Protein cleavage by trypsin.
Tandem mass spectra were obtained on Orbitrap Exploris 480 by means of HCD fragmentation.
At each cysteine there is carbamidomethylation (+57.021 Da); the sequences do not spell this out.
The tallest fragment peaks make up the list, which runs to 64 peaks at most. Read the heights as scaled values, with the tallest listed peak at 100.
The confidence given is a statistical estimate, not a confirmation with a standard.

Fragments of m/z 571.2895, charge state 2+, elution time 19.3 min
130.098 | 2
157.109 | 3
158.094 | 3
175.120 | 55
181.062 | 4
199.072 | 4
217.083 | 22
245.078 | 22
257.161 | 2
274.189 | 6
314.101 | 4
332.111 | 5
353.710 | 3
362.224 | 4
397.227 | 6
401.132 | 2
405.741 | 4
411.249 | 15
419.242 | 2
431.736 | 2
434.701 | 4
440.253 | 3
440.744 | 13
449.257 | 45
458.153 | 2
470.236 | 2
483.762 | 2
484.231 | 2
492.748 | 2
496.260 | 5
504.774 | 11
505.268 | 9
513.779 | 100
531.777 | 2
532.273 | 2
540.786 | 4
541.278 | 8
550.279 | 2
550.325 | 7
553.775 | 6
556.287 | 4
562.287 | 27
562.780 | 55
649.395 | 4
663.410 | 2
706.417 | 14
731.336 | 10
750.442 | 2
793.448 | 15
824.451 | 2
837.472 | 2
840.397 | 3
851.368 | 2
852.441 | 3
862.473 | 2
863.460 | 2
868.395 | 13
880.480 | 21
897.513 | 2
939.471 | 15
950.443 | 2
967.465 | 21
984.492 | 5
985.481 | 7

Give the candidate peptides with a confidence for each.
* DESSGVRHVR (confidence 0.99)

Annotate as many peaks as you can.
175.120 (y1) | 274.189 (y2) | 411.249 (y3) | 362.224 (y6++) | 405.741 (y7++) | 897.513 (y8) | 449.257 (y8++) | 513.779 (y9++) | 245.078 (b2) | 332.111 (b3) | 731.336 (b7) | 868.395 (b8) | 434.701 (b8++) | 967.465 (b9) | 157.109 (y1-H2O) | 158.094 (y1-NH3) | 257.161 (y2-NH3) | 550.325 (y4-NH3) | 649.395 (y5-NH3) | 706.417 (y6-NH3) | 353.710 (y6-NH3++) | 793.448 (y7-NH3) | 397.227 (y7-NH3++) | 880.480 (y8-NH3) | 440.253 (y8-H2O++) | 440.744 (y8-NH3++) | 504.774 (y9-H2O++) | 505.268 (y9-NH3++) | 314.101 (b3-H2O) | 401.132 (b4-H2O) | 458.153 (b5-H2O) | 851.368 (b8-NH3) | 950.443 (b9-NH3) | 217.083 (a2) | 840.397 (a8) | 939.471 (a9) | 562.287 (p-H2O++) | 562.780 (p-NH3++)

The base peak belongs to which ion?
It is y9++ at m/z 513.779: the last 9 residues (ESSGVRHVR), charge 2+.

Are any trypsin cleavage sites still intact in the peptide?
Missed cleavage count: 1; located after R7.